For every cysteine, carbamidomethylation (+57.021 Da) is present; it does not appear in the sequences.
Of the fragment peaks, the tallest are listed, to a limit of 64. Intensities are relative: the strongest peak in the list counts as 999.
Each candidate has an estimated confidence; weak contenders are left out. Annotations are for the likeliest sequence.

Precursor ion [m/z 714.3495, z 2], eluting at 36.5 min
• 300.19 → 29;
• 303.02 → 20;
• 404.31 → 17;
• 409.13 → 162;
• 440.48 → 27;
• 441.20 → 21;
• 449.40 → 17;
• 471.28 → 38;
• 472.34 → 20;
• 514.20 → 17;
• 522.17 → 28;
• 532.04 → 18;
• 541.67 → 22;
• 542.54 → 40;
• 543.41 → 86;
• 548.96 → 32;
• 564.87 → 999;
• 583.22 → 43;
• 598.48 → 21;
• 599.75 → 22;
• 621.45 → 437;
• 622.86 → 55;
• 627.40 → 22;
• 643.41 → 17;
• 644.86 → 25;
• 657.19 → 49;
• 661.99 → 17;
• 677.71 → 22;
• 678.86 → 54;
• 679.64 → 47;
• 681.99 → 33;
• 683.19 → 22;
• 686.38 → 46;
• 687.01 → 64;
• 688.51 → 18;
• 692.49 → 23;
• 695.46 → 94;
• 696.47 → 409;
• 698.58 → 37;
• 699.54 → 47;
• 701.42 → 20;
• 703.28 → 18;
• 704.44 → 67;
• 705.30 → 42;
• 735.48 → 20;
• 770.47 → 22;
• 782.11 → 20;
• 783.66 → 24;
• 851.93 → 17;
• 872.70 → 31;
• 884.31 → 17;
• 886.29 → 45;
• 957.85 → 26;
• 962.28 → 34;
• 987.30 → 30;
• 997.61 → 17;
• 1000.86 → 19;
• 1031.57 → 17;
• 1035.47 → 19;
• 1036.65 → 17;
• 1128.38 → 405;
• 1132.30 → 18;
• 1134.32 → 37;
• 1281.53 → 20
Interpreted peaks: y3 (441.20), y6 (770.47), y9 (1128.38), y9++ (564.87), y10++ (621.45), b3 (300.19), b8 (886.29), b9 (987.30), b10 (1134.32), b11 (1281.53)
Top candidate: GEIPNM[Oxidation]DITFFK, probability 0.99
Mods: oxidation on M6 | Theoretical neutral mass: 1426.6803 Da | Error: +2.9 ppm | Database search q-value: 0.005 | Precursor neutral mass: 1426.684 Da | Order not shown by the fragments: G1-E2, P4-M6, D7-I8

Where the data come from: Species in the dataset: Acetobacterium wieringae and Anaerotignum neopropionicum DSM 3847. The sample: strain: Acetobacterium wieringae strain JM + Anaerotignum neopropionicum DSM 3847; material: cell pellet; treatment: carbon monoxide with 20 mM acetate; medium: basal medium with 1 mM formate, 0.1 g/L yeast extract, 20 mM acetate, CO/N2/CO2 (50:30:20) headspace; time: day 15; extract: SDS lysate, in-gel trypsin digest; fraction: gel slice 1. Digest: trypsin. Instrument: LTQ Orbitrap (fragmentation by CID). MS2 resolution: low (0.5 m/z tolerance).